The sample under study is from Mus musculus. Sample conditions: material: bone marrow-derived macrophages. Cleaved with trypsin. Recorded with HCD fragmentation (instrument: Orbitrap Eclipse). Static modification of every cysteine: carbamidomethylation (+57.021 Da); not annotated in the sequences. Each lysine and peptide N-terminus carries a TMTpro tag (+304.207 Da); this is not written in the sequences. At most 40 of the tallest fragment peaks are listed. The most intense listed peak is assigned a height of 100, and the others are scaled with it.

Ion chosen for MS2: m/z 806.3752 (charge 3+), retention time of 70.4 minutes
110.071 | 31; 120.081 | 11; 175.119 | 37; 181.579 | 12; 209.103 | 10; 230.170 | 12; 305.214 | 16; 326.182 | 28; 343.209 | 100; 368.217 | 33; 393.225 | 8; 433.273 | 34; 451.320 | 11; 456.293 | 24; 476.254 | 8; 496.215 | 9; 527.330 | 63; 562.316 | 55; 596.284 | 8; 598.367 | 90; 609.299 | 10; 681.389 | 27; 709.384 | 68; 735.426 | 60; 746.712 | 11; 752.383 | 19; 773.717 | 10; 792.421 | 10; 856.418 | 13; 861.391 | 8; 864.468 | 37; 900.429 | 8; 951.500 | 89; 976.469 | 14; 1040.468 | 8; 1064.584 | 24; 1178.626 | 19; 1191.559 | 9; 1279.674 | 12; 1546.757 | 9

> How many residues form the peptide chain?
The peptide is 18 residues long.

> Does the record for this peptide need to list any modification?
Yes. Present: oxidation on M4 and phosphorylation on S5.

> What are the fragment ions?
imm(H) at 110.071, imm(F) at 120.081, y1 at 175.119, int HA at 209.103, cleaved tag at 305.214, y3-NH3 at 326.182, y3 at 343.209, y7²⁺ at 368.217, int HAAI at 393.225, b1 at 433.273, y4 at 456.293, y9²⁺ at 476.254, y5 at 527.330, b2 at 562.316, y6 at 598.367, a3 at 681.389, b3 at 709.384, y7 at 735.426, precursor-H3PO4³⁺ at 773.717, b4-CH4SO at 792.421, b4 at 856.418, b12-H3PO4²⁺ at 861.391, y8 at 864.468, y9 at 951.500, b6-H3PO4 at 1040.468, y10 at 1064.584, y11 at 1178.626, y12 at 1279.674

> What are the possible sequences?
#1 QEFM[Oxidation]S[Phospho]DTNLSEHAAIPAR: 95%

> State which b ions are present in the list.
b1, b2, b3 and b4.

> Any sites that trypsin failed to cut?
Missed cleavages: none.

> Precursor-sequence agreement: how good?
Theoretical m/z = 806.3758, thus error = -0.7 ppm.

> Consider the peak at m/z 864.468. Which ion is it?
The peak at m/z 864.468 comes from y8, that is, the last 8 residues (EHAAIPAR), charge 1+.